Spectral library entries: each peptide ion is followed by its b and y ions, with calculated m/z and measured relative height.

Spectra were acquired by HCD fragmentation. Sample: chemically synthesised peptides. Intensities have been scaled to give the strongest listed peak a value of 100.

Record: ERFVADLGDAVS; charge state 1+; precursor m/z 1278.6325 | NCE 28
286.1510 4 b2
532.2878 2 b4
603.3250 4 b5
718.3519 100 b6
831.4359 4 b7
888.4574 3 b8
1003.4843 80 b9
1074.5215 4 b10
1149.5898 17 y11
1173.5898 17 b11

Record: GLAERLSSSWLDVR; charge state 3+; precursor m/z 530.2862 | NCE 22
171.1128 14 b2
175.1190 1 y1
242.1499 2 b3
251.6528 3 y4^2+
274.1874 15 y2
320.6925 1 b6^2+
344.6925 8 y5^2+
364.2085 2 b7^2+
388.2085 3 y6^2+
389.2143 17 y3
407.7245 2 b8^2+
431.7245 2 y7^2+
451.2405 2 b9^2+
502.2984 26 y4
527.2936 1 b5
544.2802 5 b10^2+
600.8222 3 b11^2+
609.8331 3 y10^2+
640.3777 1 b6
658.3357 2 b12^2+
674.3544 13 y11^2+
688.3777 12 y5
709.8730 100 y12^2+
727.4097 5 b7
775.4097 5 y6
814.4418 5 b8
862.4418 4 y7
901.4738 11 b9
949.4738 1 y8
1087.5531 5 b10

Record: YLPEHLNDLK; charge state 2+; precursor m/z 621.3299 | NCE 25
147.1128 2 y1
260.1969 12 y2
277.1547 11 b2
370.2085 1 y6^2+
374.2074 1 b3
375.2238 1 y3
434.7298 1 y7^2+
483.2562 100 y8^2+
489.2667 1 y4
491.7351 1 b8^2+
503.2500 1 b4
539.7982 4 y9^2+
602.3508 2 y5
640.3090 1 b5
739.4097 4 y6
753.3930 1 b6
867.4359 1 b7
868.4523 1 y7
965.5051 32 y8
982.4629 5 b8
1078.5891 1 y9
1095.5470 1 b9

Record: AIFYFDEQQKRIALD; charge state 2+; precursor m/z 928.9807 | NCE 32
185.1284 87 b2
247.1288 8 y2
332.1969 100 b3
495.2602 15 b4
550.8066 12 y9^2+
587.3511 41 y5
608.3200 10 y10^2+
642.3286 4 b5
681.8542 34 y11^2+
713.8593 30 b11^2+
715.4461 24 y6
763.3859 45 y12^2+
770.4014 18 b12^2+
805.9199 11 b13^2+
836.9201 70 y13^2+
843.5047 22 y7
862.4620 6 b14^2+
886.3981 3 b7
893.4622 7 y14^2+
971.5632 30 y8
1100.6058 51 y9
1215.6328 69 y10
1362.7012 82 y11
1426.7114 5 b11
1525.7645 36 y12
1672.8330 19 y13

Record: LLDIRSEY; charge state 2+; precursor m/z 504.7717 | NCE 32
182.0812 6 y1
227.1754 13 b2
342.2024 4 b3
398.1558 1 y3
414.2347 1 b7^2+
448.2296 1 y7^2+
554.2569 7 y4
611.3875 1 b5
667.3409 42 y5
698.4196 1 b6
782.3679 100 y6
827.4622 4 b7
895.4520 24 y7

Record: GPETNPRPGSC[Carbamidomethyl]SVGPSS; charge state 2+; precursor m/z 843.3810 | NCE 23
155.0815 10 b2
193.0819 3 y2
284.1241 14 b3
290.1347 62 y3
347.1561 100 y4
385.1718 11 b4
446.2245 15 y5
499.2147 32 b5
533.2566 8 y6
594.2773 6 y12^2+
596.2675 2 b6
620.7724 3 b12^2+
670.3066 28 b13^2+
693.2872 2 y7
698.8173 20 b14^2+
701.8226 11 y14^2+
747.3437 11 b15^2+
752.3686 52 b7
766.3439 3 y15^2+
780.3193 2 y8
790.8597 62 b16^2+
814.8703 4 y16^2+
906.4428 3 b9
934.3935 47 y10
993.4749 3 b10
1090.4946 4 y11
1153.5055 9 b11
1187.5474 68 y12
1240.5375 11 b12
1301.5903 14 y13
1339.6060 69 b13
1396.6274 32 b14
1402.6379 8 y14
1531.6805 2 y15

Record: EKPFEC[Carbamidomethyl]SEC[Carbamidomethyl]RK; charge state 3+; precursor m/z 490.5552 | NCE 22
147.1128 1 y1
232.1259 1 y3^2+
258.1448 1 b2
340.1632 1 y5^2+
355.1976 1 b3
420.1786 2 y6^2+
463.2446 1 y3
558.2341 2 y8^2+
592.2872 1 y4
606.7604 100 y9^2+
631.3086 1 b5
662.2764 1 b10^2+
670.8079 1 y10^2+
679.3192 1 y5
839.3499 1 y6
968.3925 1 y7

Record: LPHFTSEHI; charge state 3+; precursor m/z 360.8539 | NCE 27
132.1019 9 y1
269.1608 57 y2
348.2030 9 b3
398.2034 7 y3
435.7089 100 y7^2+
475.2299 13 b8^2+
484.2352 61 y8^2+
485.2354 24 y4
586.2831 39 y5
733.3515 88 y6
870.4105 17 y7

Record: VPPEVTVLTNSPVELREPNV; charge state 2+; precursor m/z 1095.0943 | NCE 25
197.1284 17 b2
329.1819 10 y3
423.2238 20 b4
522.2922 15 b5
614.3256 13 y5
623.3399 15 b6
722.4083 27 b7
727.4097 9 y6
835.4924 24 b8
856.4523 8 y7
931.0069 5 b17^2+
936.5400 8 b9
997.0337 15 y18^2+
1036.5548 8 b19^2+
1045.5601 100 y19^2+
1050.5830 4 b10
1052.5735 25 y9
1137.6150 9 b11
1139.6055 18 y10
1253.6484 16 y11
1333.7362 4 b13
1354.6962 25 y12
1467.7802 27 y13
1667.8962 8 y15
1861.0066 3 b17
1993.0601 8 y18

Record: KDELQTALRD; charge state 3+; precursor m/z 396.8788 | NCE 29
134.0448 22 y1
237.6372 5 y4^2+
244.1292 21 b2
288.1610 3 y5^2+
290.1459 23 y2
307.6609 2 b5^2+
373.1718 41 b3
403.2299 99 y3
450.2453 3 b8^2+
474.2671 90 y4
486.2558 45 b4
575.3148 100 y5
614.3144 12 b5
703.3734 4 y6
715.3621 4 b6

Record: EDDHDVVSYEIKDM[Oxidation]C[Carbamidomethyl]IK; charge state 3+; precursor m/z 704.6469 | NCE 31
147.1128 88 y1
260.1969 17 y2
405.6960 53 y6^2+
462.2381 84 y7^2+
497.1627 29 b4
567.2629 59 y4
612.1896 46 b5
651.8071 38 y10^2+
682.2899 100 y5
701.3412 34 y11^2+
711.2580 91 b6
773.3388 22 b13^2+
808.3889 37 y13^2+
876.9184 25 y14^2+
897.3585 44 b8
923.4689 58 y7
934.4319 19 y15^2+
1060.4218 41 b9
1189.4644 66 b10
1302.5485 23 b11